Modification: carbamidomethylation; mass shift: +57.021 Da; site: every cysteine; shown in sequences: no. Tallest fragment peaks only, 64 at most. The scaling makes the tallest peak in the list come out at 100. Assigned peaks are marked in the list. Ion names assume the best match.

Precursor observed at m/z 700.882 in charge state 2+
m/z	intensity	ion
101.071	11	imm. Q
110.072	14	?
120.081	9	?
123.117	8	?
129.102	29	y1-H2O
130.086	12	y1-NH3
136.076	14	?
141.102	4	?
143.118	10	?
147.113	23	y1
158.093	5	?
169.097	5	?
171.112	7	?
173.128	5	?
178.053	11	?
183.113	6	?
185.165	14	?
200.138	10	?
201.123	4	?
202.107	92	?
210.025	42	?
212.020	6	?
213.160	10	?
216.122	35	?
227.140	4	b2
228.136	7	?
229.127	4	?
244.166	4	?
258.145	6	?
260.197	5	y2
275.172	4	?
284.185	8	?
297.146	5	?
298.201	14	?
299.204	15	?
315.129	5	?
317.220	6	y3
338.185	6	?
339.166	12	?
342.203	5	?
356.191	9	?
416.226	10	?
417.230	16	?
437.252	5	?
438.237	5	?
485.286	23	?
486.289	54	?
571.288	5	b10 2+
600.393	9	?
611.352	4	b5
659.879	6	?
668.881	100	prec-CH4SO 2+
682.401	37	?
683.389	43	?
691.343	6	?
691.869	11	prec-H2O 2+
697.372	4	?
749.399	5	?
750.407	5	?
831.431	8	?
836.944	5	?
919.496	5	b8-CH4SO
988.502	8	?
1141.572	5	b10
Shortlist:
- [+26.0157]-ISVREPM[+15.9949]QTGIK 30%
- other 70%

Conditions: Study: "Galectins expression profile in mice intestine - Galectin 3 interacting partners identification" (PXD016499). In terms of species, the sample is from Mus musculus. Conditions of this sample: strain: C57BL/6; material: jejunum enterocytes. The digestion used trypsin. Fragmentation = HCD.